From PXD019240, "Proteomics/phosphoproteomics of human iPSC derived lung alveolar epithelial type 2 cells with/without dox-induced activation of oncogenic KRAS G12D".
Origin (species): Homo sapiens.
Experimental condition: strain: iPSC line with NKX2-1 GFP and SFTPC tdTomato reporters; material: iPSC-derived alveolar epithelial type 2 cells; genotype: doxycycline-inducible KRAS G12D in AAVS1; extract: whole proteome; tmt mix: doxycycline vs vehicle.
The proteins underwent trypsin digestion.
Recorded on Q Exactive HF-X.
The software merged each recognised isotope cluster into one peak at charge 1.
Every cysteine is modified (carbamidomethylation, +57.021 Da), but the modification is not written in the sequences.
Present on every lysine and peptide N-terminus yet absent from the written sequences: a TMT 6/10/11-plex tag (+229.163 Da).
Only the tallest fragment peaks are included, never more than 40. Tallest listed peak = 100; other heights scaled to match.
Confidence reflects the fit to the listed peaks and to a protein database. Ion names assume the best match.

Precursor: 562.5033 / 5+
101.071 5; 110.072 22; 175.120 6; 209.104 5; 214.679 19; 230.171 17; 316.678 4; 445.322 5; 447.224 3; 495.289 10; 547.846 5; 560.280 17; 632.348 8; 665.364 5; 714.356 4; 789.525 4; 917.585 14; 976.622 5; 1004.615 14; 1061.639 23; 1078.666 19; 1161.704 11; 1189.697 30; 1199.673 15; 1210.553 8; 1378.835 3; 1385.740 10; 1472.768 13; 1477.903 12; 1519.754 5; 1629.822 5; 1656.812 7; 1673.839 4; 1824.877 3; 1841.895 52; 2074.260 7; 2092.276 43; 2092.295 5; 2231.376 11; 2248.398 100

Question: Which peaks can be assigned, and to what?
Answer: 101.071: imm. Q | 175.120: y1 | 230.171: cleaved tag | 560.280: y6 | 714.356: y8 | 789.525: b3 | 917.585: b4 | 976.622: a5 | 1004.615: b5 | 1061.639: b6 | 1161.704: a7 | 1189.697: b7 | 1199.673: y11 | 1385.740: y13 | 1472.768: y14

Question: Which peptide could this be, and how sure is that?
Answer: KTTQSGQM(ox)SGEGKAGPPGGSSR [confident]

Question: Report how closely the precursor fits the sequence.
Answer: Error in ppm: -0.1 (calculated m/z 562.5034).